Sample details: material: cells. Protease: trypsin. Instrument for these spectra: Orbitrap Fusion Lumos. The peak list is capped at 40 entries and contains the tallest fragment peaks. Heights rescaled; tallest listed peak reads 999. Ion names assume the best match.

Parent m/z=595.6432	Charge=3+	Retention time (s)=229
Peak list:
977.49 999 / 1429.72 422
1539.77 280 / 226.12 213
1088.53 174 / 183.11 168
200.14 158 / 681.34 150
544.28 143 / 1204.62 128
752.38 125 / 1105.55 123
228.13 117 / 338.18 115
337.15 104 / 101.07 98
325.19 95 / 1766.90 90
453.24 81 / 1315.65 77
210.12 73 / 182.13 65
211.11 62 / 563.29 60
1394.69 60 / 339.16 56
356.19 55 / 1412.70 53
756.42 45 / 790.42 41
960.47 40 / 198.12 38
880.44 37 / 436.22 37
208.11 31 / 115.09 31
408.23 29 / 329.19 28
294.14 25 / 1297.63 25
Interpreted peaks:
977.49	y9
1429.72	y13
1539.77	y14-H2O
226.12	int. QP
1088.53	y10-NH3
200.14	a2
681.34	y6
544.28	y5
1204.62	y11
752.38	y7
1105.55	y10
228.13	b2
338.18	b3-H2O
101.07	a1
325.19	int. VQP
453.24	b4
1315.65	y12-NH3
210.12	b2-H2O
211.11	b2-NH3
563.29	b5-H2O
339.16	b3-NH3
356.19	b3
1412.70	y13-NH3
790.42	b7-H2O
198.12	int. QP-CO
880.44	y8
436.22	b4-NH3
329.19	y3
ID: QVQPQVQPQAHSQGPR, probability 0.99
Chemical formula: C75H121N27O24 | Precursor error: -0.0 ppm | Cleavages seen: 11 of 15 | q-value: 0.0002 | Precursor neutral mass: 1783.908 Da